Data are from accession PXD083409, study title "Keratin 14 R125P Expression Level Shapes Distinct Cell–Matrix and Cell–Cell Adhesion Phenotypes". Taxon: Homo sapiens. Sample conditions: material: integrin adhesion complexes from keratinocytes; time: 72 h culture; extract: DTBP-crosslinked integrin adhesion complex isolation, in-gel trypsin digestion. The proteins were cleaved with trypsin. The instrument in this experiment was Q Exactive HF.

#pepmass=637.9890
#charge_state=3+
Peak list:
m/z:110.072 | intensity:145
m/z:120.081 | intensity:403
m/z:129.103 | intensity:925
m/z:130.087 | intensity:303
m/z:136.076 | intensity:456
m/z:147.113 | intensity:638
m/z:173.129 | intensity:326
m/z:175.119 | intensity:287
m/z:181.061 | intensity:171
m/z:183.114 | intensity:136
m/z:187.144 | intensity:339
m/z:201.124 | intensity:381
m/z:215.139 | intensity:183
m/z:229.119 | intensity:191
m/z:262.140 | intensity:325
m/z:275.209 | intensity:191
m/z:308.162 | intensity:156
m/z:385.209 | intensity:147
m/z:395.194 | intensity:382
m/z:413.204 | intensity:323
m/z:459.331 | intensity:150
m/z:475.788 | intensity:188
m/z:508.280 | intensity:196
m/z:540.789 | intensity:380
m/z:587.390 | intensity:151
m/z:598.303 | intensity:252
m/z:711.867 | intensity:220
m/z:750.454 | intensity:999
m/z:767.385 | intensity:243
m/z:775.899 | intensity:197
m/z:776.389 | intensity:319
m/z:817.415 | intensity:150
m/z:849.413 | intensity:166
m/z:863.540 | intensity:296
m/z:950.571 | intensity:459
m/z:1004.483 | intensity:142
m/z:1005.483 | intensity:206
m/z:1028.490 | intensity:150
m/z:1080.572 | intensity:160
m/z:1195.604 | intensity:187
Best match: ITM[Oxidation]QNLN[Deamidated]DRLASYLDK
Conf.: 45%
Competing matches: LTM[Oxidation]QNLN[Deamidated]DRLASYLDK 45%
Measured neutral mass: 1910.945 Da
Labelled peaks, assuming the first: y_1-H2O+ = 129.103, y_1+ = 147.113, immonium Y = 136.076, y_9++ = 540.789, a_2+ = 187.144, y_2+ = 262.140, y_1-NH3+ = 130.087, y_10++ = 598.303, y_13-NH3++ = 767.385, y_12++ = 711.867, y_13++ = 775.899, y_10+ = 1195.604, b_2+ = 215.139, y_14++ = 849.413, y_9+ = 1080.572, y_14-CH4SO++ = 817.415